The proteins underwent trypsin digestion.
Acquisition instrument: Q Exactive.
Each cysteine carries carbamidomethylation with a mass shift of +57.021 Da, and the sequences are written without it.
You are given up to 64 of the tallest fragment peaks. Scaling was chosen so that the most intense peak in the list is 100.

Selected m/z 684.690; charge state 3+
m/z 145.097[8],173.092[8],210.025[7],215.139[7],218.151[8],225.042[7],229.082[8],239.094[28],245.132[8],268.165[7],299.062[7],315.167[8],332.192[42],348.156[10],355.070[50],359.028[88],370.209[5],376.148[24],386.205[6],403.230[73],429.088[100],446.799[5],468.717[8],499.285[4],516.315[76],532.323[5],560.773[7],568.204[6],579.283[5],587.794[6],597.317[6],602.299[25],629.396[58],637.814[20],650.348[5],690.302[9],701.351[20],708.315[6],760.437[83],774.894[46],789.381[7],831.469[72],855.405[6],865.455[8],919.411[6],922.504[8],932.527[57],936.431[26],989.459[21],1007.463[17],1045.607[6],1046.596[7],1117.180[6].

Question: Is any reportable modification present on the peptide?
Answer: No reportable modification.

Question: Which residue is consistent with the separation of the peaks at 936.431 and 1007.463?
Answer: The gap amounts to 71.032; the matching residue is alanine (A) at residue mass 71.037.

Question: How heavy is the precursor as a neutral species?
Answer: The m/z less the proton mass (1.00728), all multiplied by 3, is 2051.048 Da.

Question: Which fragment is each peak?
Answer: 218.151: y2 +AK; 332.192: y3 +N; 403.230: y4 +A; 516.315: y5 +L; 629.396: y6 +I; 760.437: y7 +M; 831.469: y8 +A; 932.527: y9 +T; 1045.607: y10 +L; 708.315: b7; 936.431: b9 +VE; 1007.463: b10 +A; 315.167: y3-NH3; 386.205: y4-NH3; 499.285: y5-NH3; 690.302: b7-H2O; 789.381: b8-H2O; 989.459: b10-H2O; 145.097: TA-CO internal; 173.092: TA internal; 215.139: LT internal; 245.132: MI internal; 370.209: LANA internal

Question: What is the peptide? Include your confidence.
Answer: LGGESYTVEALTAMILANAK
Certainty: 0.90
Alternatives: n/a

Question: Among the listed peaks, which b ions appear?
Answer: b7, b9 and b10.

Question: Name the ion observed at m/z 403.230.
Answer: Ion y4 is the peak at m/z 403.230: the last 4 residues (ANAK), charge 1+.

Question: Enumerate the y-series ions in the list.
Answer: y2, y3, y4, y5, y6, y7, y8, y9 and y10.